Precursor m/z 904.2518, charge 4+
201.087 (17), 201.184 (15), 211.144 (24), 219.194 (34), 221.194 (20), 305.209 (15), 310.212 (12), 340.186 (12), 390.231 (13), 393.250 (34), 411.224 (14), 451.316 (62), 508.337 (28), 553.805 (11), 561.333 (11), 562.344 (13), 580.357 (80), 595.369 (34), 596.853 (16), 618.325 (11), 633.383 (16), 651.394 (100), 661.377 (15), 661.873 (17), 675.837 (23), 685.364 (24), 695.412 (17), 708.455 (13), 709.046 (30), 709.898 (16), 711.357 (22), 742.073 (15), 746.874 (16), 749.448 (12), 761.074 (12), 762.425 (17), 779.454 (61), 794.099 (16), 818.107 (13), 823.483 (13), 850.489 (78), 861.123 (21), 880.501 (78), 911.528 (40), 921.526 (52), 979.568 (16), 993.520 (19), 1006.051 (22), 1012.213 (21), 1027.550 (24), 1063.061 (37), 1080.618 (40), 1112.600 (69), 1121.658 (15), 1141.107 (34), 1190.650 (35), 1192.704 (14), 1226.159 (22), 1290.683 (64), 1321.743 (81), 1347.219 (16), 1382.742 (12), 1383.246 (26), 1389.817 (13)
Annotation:
451.316  y1
580.357  y2
651.394  y3
779.454  y4
390.231  y4²⁺
850.489  y5
921.526  y6
749.448  b4
993.520  b6
1027.550  b13²⁺
1063.061  b14²⁺
1112.600  b15²⁺
1141.107  b16²⁺
1190.650  b17²⁺
1226.159  b18²⁺
1290.683  b19²⁺
1347.219  b20²⁺
1382.742  b21²⁺
562.344  y2-H2O
633.383  y3-H2O
762.425  y4-NH3
201.087  int AE
305.209  tag ion
1383.246  b21²⁺+i
Candidate peptides: {"(+304.21)-M(+15.99)ILAEDLEDAAEK(+304.21)AVGVAEIAAQAEK(+304.21)": "99%"}
Elemental formula: C136[13C]21H265N38[15N]3O52S
Theoretical neutral mass: 3612.9689 Da
Precursor error: +2.6 ppm
Share of listed intensity explained: 50%
Bonds covered: 15 of 25
Protein: Succinate--CoA ligase [ADP-forming] subunit beta, mitochondrial (PHATRDRAFT_26921, B7FXA2)
Protein's organism: Phaeodactylum tricornutum
Order not shown by the fragments: M1-A4, E5-D6, L7-K13

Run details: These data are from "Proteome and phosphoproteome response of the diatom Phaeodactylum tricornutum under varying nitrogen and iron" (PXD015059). The sample was sourced from Phaeodactylum tricornutum. Trypsin digestion, iTRAQ 8-plex labelling, fractionation, IMAC phosphopeptide enrichment for phospho runs, LC-MS/MS on LTQ Orbitrap Velos or Velos Pro. Sample conditions: material: cells. Digestion of the proteins employed trypsin. Spectrometer: LTQ Orbitrap Velos.